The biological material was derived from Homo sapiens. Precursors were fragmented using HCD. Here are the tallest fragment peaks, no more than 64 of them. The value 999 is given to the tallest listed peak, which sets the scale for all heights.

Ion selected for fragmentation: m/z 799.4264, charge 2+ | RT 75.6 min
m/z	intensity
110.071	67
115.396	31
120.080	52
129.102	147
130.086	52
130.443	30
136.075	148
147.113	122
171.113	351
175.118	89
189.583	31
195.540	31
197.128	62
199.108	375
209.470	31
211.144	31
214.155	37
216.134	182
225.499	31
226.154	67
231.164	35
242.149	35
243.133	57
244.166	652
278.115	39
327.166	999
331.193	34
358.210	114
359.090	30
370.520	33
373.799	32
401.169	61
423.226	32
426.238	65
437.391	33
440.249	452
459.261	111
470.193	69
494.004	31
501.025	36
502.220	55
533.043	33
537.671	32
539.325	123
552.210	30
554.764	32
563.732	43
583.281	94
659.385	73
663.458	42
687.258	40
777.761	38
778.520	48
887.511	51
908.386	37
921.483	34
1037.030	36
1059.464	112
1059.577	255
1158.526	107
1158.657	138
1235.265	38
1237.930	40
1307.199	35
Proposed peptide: (+42.01)-GIQVVGDDLTVTNPK 0.99
Calculated mass: 1596.8359 Da
Error: +1.5 ppm
Protein match: Alpha-enolase (ENO1, P06733)
Organism: Homo sapiens
Measured neutral mass: 1596.838 Da
Order not fixed by the main ion series: G1-V4, G6-L9, T10-V11
Fragment matches:
ion	m/z
y2	244.166
b4	440.249
y1-18	129.102
b5	539.325
y1	147.113
y3	358.210
y4	459.261
y6	659.385
y2-18	226.154
int. GDDL	401.169
y1-17	130.086
b9-18	921.483
b4-17	423.226